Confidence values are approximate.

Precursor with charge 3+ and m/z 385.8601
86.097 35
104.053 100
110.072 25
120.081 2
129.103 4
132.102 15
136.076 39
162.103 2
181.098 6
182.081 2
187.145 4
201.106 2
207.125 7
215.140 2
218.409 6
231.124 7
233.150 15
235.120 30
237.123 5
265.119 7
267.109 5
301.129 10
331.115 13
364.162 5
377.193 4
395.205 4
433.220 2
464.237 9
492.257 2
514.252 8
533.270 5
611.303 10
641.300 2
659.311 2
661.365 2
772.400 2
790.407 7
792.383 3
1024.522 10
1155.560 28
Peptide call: MPHEKHYTL, 99%
Calculated mass: 1154.5543 Da | Error: +3.6 ppm | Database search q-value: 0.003 | From protein: Serine/threonine-protein kinase PLK4 (PLK4, O00444) | Residues: 163-171
Peaks accounted for:
- y1, 132.102
- y2, 233.150
- y4, 533.270
- y5, 661.365
- y6, 790.407
- y7 2+, 464.237
- y8, 1024.522
- y2-H2O, 215.140
- y6-H2O, 772.400
- a2, 201.106
- p, 1155.560
- int. PH-CO, 207.125
- int. PH, 235.120
- int. YT-CO, 237.123
- int. YT, 265.119
- int. HE, 267.109
- int. HY, 301.129
- int. PHE, 364.162
- int. HEK-H2O, 377.193
- int. HEK, 395.205
- int. PHEK, 492.257
- int. PHEKHY, 792.383
- imm. L/I, 86.097
- imm. M, 104.053
- imm. H, 110.072
- imm. Y, 136.076

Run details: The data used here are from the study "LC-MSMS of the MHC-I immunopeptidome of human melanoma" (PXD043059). Origin (species): Homo sapiens. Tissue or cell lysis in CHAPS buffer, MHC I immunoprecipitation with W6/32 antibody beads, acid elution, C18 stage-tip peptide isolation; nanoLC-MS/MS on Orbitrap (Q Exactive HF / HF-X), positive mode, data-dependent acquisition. Recorded for this sample: extract: MHC class I immunoprecipitated peptides. Enzyme: none (no digestion step).